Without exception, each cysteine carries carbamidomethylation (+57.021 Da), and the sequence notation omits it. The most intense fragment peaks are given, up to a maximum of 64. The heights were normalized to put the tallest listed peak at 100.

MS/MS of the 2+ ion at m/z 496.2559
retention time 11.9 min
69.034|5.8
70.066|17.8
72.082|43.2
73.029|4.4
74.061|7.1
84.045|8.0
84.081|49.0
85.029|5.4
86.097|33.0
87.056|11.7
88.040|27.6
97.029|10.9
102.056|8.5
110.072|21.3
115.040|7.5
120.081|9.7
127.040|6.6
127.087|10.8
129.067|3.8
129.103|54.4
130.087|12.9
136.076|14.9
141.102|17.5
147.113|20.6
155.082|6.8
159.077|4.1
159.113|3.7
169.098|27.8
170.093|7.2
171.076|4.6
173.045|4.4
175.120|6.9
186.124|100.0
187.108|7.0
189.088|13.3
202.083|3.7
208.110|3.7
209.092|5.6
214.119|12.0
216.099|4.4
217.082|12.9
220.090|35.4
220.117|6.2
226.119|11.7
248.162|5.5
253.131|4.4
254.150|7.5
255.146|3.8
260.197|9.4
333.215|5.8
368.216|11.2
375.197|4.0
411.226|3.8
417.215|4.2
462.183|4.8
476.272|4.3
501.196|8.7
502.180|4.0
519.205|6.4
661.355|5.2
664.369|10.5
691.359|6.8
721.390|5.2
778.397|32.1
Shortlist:
* NVSTNSEIK | 99%
Chemical formula: C40H70N12O17
Monoisotopic mass: 990.4982 Da
Mass error: -0.9 ppm
Cleavages seen: 5 of 8
Taxon: Plasmodium falciparum
Measured neutral mass: 990.497 Da
Residues the ladder does not order: N1-V2, T4-N5, S6-E7
Peak assignments: V immonium = 72.082; T immonium = 74.061; E-18 immonium = 84.045; K-17 immonium = 84.081; L/I immonium = 86.097; a1 = 87.056; E immonium = 102.056; y1-18 = 129.103; y1-17 = 130.087; y1 = 147.113; a2 = 186.124; b2 = 214.119; y2 = 260.197; y4 = 476.272; y6 = 691.359; y7 = 778.397

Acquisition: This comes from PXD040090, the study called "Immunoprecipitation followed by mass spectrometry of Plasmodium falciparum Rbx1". Sample origin: Plasmodium falciparum 3D7. The sample: treatment: Myc-Trap immunoprecipitation; extract: anti-Myc immunoprecipitate eluate. Digestion: trypsin. The instrument was Q Exactive HF, and the fragmentation method was HCD.